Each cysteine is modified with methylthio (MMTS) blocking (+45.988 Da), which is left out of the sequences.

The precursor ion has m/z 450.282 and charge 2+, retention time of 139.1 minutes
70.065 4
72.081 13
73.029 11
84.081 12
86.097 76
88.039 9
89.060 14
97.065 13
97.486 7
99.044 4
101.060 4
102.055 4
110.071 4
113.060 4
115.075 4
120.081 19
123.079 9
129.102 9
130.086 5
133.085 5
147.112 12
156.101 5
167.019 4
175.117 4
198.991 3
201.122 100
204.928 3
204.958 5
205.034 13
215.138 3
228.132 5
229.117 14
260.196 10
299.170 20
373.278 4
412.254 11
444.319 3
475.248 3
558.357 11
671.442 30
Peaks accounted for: 147.112 [y1], 260.196 [y2], 373.278 [y3], 444.319 [y4], 558.357 [y5], 671.442 [y6], 229.117 [b2], 129.102 [y1-H2O], 130.086 [y1-NH3], 88.039 [a1], 201.122 [a2], 228.132 [int. LN], 299.170 [int. LNA], 412.254 [int. ILNA], 84.081 [imm K-NH3], 86.097 [imm L/I]
Ranked matches:
1. DILNALLK	99%
PTMs: none
Molecular formula: C41H74N10O12
Share of listed intensity explained: 67%
Backbone bonds with an ion: 6 of 7
Source protein: Serine/threonine-protein kinase YPK3 (YPK3, P38070)
Protein positions: 393-400

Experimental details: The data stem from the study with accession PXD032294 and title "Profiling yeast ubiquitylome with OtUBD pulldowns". Species sampled: Saccharomyces cerevisiae. Sample conditions: material: whole cell lysate, affinity pulldown eluate; medium: YPD; time: mid-exponential phase. The digest was prepared with trypsin. Which instrument? Q Exactive.